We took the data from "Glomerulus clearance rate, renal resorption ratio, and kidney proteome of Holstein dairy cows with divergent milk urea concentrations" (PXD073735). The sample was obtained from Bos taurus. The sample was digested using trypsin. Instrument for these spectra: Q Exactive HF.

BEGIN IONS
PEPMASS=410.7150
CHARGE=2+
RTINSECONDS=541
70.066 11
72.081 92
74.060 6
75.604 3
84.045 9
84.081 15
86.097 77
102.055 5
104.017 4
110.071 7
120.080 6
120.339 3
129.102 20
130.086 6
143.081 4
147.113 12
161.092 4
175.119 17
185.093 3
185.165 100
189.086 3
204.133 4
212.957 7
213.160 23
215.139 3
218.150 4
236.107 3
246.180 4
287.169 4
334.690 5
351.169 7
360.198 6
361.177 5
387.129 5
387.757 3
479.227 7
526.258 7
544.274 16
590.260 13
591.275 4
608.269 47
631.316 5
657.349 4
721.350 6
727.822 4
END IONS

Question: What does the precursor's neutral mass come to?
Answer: 819.415 Da, the result of (m/z minus 1.00728) times 2.

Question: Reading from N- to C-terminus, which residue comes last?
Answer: K, that is, lysine.

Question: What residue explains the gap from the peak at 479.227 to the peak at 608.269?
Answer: The separation is 129.042, consistent with glutamate (E) at residue mass 129.043.

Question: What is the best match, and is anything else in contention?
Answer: VIEQM(ox)GK 99%

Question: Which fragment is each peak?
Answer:
imm V 72.081
imm E-H2O 84.045
imm K-NH3 84.081
imm L/I 86.097
imm E 102.055
y1-H2O 129.102
y1-NH3 130.086
y1 147.113
a2 185.165
y2 204.133
b2 213.160
y3-CH4SO 287.169
y3 351.169
y6²⁺ 361.177
y4 479.227
y5-CH4SO 544.274
y5-H2O 590.260
y5 608.269
y6 721.350

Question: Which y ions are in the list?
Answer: y1, y2, y3, y4, y5 and y6.

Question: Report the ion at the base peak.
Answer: m/z 185.165 is due to a2, that is, the first 2 residues (VI), charge 1+, minus CO.

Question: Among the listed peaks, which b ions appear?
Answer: b2.

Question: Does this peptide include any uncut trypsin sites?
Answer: There are none.